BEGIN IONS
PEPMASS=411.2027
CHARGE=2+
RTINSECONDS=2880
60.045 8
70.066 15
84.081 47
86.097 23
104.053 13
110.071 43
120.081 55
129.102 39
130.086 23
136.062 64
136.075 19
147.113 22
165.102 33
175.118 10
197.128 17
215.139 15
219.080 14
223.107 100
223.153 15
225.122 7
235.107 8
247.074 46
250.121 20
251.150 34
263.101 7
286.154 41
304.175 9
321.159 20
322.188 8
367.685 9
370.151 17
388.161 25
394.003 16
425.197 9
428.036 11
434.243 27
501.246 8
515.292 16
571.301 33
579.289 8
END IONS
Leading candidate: SYHLACK (0.99)
Elemental formula: C36H56N10O10S
Mass error: +0.8 ppm
Bonds covered: 6 of 6
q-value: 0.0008
Source protein: Protein kinase C and casein kinase substrate in neurons protein 1 (PACSIN1, G7MRS0)
Organism: Macaca mulatta
Observed mass: 820.391 Da
Order taken from the database: none
Fragment assignments: 147.113 y1, 250.121 y2, 321.159 y3, 434.243 y4, 571.301 y5, 286.154 y5 2+, 367.685 y6 2+, 388.161 b3, 501.246 b4, 129.102 y1-H2O, 130.086 y1-NH3, 370.151 b3-H2O, 60.045 a1, 223.107 a2, 223.153 HL-CO internal, 251.150 HL internal, 322.188 HLA internal, 425.197 HLAC internal, 84.081 immonium K-NH3, 86.097 immonium L/I, 110.071 immonium H, 136.075 immonium Y

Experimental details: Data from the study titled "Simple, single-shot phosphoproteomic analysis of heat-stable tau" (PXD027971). Organisms in this study: Macaca mulatta and Rattus norvegicus. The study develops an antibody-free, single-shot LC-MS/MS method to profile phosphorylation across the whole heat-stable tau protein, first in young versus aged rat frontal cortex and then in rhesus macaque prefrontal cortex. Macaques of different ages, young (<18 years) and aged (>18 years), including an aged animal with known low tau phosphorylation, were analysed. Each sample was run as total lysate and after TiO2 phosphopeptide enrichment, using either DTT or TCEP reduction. Experimental condition: material: dorsolateral prefrontal cortex; time: 25.3 years of age; age group: aged; extract: heat-stable fraction, total lysate (unenriched). Protease for the digest: trypsin. Instrument for these spectra: Q Exactive.